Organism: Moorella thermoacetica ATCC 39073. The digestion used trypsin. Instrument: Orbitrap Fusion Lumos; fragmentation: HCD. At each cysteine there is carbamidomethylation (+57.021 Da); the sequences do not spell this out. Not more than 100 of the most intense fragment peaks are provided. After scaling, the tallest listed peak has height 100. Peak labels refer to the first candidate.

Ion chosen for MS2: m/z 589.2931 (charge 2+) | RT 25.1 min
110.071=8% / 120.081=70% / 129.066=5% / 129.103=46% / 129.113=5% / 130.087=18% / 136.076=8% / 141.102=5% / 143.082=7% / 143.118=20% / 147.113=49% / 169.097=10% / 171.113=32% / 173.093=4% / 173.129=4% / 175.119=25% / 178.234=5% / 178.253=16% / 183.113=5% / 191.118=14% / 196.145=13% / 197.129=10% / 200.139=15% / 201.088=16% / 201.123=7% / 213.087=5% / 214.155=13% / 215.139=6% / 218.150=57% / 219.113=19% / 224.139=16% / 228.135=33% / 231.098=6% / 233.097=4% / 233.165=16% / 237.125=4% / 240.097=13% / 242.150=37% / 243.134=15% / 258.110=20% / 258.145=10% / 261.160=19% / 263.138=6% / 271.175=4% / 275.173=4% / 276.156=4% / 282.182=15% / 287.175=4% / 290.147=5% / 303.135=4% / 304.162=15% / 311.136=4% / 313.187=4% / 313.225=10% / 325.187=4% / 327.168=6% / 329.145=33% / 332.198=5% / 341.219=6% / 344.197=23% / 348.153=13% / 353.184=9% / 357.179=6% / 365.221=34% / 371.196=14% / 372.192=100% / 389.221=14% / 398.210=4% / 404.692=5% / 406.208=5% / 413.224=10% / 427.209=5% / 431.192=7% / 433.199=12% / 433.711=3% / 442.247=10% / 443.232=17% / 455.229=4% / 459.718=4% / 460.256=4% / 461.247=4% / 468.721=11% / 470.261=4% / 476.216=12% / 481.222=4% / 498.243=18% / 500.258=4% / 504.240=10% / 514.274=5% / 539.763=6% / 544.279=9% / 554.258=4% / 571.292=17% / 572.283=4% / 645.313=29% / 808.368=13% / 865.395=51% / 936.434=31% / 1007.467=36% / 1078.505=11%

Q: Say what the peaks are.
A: y1 +R = 175.119, y2 +D = 290.147, y3 +H = 427.209, y4 +A = 498.243, y5 +F = 645.313, y6 +Y = 808.368, y6^2 = 404.692, y7 +G = 865.395, y7^2 = 433.199, y8 +A = 936.434, y8^2 = 468.721, y9 +A = 1007.467, y9^2 = 504.240, y10 +A = 1078.505, y10^2 = 539.763, b2 +VA = 171.113, b3 +A = 242.150, b4 +A = 313.187, y4-NH3 = 481.222, y8-H2O^2 = 459.718, b3-H2O = 224.139, a2 = 143.118, a3 = 214.155, immonium H = 110.071, immonium F = 120.081, immonium R = 129.113, immonium Y = 136.076

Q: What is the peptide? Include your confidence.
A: VAAAGYFAHDR [very high]

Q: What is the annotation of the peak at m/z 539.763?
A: At m/z 539.763: y10^2, corresponding to the last 10 residues (AAAGYFAHDR), charge 2+.